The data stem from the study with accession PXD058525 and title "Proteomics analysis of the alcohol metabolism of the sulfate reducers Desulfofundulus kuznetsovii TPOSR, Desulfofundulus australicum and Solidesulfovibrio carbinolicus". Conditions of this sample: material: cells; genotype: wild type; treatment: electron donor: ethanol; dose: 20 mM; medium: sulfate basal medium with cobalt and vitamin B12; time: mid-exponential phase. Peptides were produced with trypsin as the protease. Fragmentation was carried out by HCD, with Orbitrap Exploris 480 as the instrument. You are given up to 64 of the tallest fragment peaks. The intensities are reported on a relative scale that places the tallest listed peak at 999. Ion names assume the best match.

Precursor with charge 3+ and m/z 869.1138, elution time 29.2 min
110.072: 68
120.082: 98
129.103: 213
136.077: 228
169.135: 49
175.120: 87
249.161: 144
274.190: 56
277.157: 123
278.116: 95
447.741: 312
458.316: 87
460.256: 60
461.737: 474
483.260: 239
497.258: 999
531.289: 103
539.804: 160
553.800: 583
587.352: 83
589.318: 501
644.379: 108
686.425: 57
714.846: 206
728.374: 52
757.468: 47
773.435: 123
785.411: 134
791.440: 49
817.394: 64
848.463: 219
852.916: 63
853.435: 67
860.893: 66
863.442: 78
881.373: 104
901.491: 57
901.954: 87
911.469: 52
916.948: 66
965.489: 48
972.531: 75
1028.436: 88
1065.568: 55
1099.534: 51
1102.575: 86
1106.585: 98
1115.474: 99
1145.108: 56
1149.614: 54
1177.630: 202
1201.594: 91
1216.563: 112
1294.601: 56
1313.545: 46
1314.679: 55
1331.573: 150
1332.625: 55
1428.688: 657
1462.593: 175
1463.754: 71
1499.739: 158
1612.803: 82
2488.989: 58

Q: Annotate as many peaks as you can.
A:
m/z 175.120: y1 +R
m/z 274.190: y2 +V
m/z 458.316: y4 +AL
m/z 587.352: y5 +E
m/z 773.435: y6 +W
m/z 901.491: y7 +Q
m/z 972.531: y8 +A
m/z 1428.688: y12
m/z 714.846: y12²⁺
m/z 1499.739: y13 +A
m/z 1612.803: y14 +L
m/z 785.411: b8
m/z 461.737: b9²⁺ +H
m/z 497.258: b10²⁺ +A
m/z 1106.585: b11 +L
m/z 553.800: b11²⁺
m/z 1177.630: b12 +A
m/z 589.318: b12²⁺
m/z 817.394: b16²⁺
m/z 852.916: b17²⁺ +A
m/z 916.948: b18²⁺ +Q
m/z 901.954: y16-H2O²⁺
m/z 863.442: precursor-NH3³⁺
m/z 110.072: Imm-H
m/z 120.082: Imm-F

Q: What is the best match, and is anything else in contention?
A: AQGRPFAGHALAPDDEAQWEALVR
Certainty: 90%
Other contenders: none

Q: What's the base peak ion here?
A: The signal at m/z 497.258 corresponds to b10²⁺, namely the first 10 residues (AQGRPFAGHA), charge 2+.

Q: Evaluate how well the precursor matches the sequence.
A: Calculated m/z: 869.1017; error: +13.9 ppm.